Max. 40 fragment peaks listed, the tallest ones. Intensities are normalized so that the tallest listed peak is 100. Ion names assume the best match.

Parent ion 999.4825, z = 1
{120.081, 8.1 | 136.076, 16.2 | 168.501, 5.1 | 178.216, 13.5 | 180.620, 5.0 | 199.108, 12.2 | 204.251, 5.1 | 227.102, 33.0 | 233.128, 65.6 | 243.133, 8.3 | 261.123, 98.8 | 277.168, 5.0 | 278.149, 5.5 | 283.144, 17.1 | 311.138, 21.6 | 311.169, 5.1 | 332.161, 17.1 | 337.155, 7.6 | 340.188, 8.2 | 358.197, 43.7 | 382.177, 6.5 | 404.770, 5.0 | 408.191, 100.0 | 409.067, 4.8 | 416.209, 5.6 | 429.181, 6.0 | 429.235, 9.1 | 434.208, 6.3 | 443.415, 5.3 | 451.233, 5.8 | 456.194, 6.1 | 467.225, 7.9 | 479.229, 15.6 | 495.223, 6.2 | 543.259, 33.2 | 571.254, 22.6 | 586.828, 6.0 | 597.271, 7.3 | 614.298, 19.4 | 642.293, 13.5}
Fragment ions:
* 120.081 = imm(F)
* 136.076 = imm(Y)
* 199.108 = int PE-CO
* 227.102 = int PE
* 233.128 = a2
* 243.133 = y2-H2O
* 261.123 = b2
* 283.144 = int YF-CO
* 311.138 = int YF
* 332.161 = int YAP
* 340.188 = y3-H2O
* 358.197 = y3
* 382.177 = int FYA
* 408.191 = b3
* 429.235 = y4
* 479.229 = int FYAP
* 543.259 = a4
* 571.254 = b4
* 614.298 = a5
* 642.293 = b5
Call: PYFYAPEL - very strong, 99%
PTMs: none
Formula: C51H66N8O13
Calculated monoisotopic mass: 998.4749 Da
Precursor error: +0.3 ppm
Bond coverage: 4 of 7
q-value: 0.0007
Observed mass: 998.475 Da
Order not fixed by the main ion series: P1-Y2, P6-L8

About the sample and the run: Taxon: Homo sapiens. Digestion: none; peptides measured without protease treatment. Fragment spectra were generated by HCD and measured on Orbitrap Fusion Lumos.